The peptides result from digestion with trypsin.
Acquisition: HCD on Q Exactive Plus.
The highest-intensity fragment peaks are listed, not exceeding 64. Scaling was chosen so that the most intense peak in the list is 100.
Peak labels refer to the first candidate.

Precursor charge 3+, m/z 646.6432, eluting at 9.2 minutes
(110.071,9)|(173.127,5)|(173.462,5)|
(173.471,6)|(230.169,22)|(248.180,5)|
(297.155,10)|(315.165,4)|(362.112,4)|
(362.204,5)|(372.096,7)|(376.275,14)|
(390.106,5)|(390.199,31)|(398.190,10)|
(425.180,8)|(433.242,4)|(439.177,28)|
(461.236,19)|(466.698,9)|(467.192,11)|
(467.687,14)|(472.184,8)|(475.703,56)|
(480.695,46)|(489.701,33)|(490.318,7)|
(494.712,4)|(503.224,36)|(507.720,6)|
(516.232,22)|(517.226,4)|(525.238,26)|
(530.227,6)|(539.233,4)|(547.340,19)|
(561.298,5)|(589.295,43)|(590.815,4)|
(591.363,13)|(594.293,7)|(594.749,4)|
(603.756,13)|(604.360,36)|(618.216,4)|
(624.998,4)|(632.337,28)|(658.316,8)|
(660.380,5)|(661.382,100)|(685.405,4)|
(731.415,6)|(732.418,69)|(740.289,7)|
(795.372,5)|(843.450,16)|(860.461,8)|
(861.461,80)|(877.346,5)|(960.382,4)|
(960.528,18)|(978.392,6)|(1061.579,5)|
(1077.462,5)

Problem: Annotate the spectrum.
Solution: H immonium at 110.071, tag ion at 230.169, a1 at 362.204, int. C(+47.98)HT-H2O at 372.096, y1 at 376.275, int. C(+47.98)HT at 390.106, b1 at 390.199, a2 at 433.242, b5^2+ at 439.177, b2 at 461.236, b6-H2O^2+ at 480.695, b6^2+ at 489.701, y2 at 490.318, b7-H2O^2+ at 530.227, b7^2+ at 539.233, y3 at 547.340, a3 at 561.298, b3 at 589.295, y10-H2O^2+ at 590.815, b8-H2O^2+ at 594.749, b8^2+ at 603.756, y4 at 604.360, y5 at 661.382, y6 at 732.418, b4 at 740.289, y7-H2O at 843.450, y7 at 861.461, b5 at 877.346, b6-H2O at 960.382, y8 at 960.528, b6 at 978.392, y9 at 1061.579, b7 at 1077.462

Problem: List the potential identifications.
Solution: (+229.16)-C(+57.02)AQC(+47.98)HTVEAGGGNK(+229.16) (0.90)

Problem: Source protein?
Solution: Cytochrome c (CTHT_0002850, G0RZG2, Chaetomium thermophilum), residues 19 to 32.

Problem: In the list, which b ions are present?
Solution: b1, b2, b3, b4, b5, b6, b7 and b8.

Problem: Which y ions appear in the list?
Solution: y1, y2, y3, y4, y5, y6, y7, y8 and y9.

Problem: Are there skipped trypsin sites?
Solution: No.